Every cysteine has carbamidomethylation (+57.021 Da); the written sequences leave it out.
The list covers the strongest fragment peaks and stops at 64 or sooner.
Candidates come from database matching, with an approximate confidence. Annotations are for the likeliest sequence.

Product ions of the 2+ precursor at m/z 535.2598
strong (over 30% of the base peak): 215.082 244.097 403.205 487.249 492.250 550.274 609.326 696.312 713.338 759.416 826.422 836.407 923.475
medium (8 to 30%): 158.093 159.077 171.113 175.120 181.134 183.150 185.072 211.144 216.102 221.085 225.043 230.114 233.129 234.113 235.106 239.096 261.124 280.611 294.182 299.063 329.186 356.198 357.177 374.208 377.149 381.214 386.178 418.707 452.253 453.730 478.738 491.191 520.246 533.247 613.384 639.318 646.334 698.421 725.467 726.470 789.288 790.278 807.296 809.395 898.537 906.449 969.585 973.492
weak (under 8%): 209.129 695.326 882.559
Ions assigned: -
Best hit: no reliable match
Neutral mass: 1068.505 Da

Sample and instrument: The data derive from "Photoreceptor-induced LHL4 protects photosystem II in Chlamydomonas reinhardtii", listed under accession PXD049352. Species: Chlamydomonas reinhardtii. Proteins were subjected to digestion with trypsin. Instrument = Orbitrap Exploris 480.